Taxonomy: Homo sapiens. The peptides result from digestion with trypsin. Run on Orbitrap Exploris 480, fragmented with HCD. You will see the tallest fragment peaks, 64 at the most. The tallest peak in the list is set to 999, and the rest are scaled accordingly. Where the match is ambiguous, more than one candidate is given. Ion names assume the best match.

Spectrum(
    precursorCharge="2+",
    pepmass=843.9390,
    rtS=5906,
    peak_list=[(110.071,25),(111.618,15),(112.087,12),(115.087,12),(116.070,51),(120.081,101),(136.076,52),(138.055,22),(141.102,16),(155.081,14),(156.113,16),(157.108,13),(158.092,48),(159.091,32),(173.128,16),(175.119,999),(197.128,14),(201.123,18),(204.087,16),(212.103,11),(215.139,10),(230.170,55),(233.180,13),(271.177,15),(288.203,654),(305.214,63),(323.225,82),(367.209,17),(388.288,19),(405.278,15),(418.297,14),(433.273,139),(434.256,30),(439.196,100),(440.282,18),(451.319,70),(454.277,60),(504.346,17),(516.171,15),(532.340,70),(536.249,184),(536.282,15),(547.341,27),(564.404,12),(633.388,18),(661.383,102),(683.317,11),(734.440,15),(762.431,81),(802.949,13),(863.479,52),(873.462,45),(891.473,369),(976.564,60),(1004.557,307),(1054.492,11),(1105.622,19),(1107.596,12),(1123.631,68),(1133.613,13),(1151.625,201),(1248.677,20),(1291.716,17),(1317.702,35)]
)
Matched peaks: y_1 175.119 | y_2 288.203 | y_3 439.196 | y_4 536.249 | y_5 683.317 | b_1 433.273 | b_2 532.340 | b_3 661.383 | b_4 762.431 | b_5 891.473 | b_6 1004.557 | b_7 1151.625 | b_8 1248.677 | y_1-H2O 157.108 | y_1-NH3 158.092 | y_2-NH3 271.177 | b_5-H2O 873.462 | b_7-H2O 1133.613 | a_1 405.278 | a_2 504.346 | a_3 633.388 | a_4 734.440 | a_5 863.479 | a_6 976.564 | a_7 1123.631 | Imm-R-NH3 112.087 | Imm-F 120.081 | cleaved tag 305.214
Best match: (+304.21)-QVETELFPC(+47.98)LR, 0.90
Mods: a TMTpro tag on the N-terminus and trioxidation on C9
Chemical formula: C67[13C]7H120N16[15N]2O24S
Calculated mass: 1685.8619 Da
Measured neutral mass: 1685.863 Da
Order not shown by the fragments: none